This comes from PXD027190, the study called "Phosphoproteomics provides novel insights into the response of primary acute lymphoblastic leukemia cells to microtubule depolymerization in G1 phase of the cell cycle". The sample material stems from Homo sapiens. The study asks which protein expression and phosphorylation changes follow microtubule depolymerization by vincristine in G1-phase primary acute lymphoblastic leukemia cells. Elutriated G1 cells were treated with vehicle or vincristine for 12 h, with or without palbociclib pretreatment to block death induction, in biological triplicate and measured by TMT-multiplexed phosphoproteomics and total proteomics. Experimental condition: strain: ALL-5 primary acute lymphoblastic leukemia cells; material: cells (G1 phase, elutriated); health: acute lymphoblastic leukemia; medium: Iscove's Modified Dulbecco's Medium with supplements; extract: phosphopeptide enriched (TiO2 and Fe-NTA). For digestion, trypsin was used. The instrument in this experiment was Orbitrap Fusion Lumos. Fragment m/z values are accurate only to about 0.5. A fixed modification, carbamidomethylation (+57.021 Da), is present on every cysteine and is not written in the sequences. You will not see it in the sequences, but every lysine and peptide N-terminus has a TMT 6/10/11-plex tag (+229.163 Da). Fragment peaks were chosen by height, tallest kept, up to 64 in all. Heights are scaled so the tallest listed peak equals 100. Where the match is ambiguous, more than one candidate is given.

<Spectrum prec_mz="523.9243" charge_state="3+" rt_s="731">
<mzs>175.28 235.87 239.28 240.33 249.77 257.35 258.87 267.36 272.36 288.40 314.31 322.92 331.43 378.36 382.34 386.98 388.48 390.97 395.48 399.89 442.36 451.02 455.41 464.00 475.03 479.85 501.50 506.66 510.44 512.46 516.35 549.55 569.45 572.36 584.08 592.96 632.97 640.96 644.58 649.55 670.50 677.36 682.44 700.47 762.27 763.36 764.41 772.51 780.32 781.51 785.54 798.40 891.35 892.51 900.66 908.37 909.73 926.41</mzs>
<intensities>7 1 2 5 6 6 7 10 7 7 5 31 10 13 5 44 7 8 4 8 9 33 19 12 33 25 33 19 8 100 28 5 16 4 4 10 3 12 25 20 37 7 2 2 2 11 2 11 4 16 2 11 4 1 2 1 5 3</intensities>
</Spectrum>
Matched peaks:
175.28  y1
288.40  y2
455.41  y3
569.45  y4
670.50  y5
798.40  y6
399.89  y6++
464.00  y7++
388.48  b2
516.35  b3
644.58  b4
322.92  b4++
772.51  b5
386.98  b5++
900.66  b6
451.02  b6++
501.50  b7++
700.47  y6-H3PO4
781.51  y6-NH3
390.97  y6-H2O++
549.55  b8-H2O++
592.96  b9-H3PO4++
632.97  b9-H2O++
649.55  b10-H3PO4++
Peptide: ASQQQQTNS(+79.97)IR, 95%
Modifications: phosphorylation on S9
Formula: C57[13C]4H106N20[15N]O25P
Error: -0.0 ppm
Cleavages seen: 9 of 10
Taxon: Homo sapiens
Observed mass: 1568.751 Da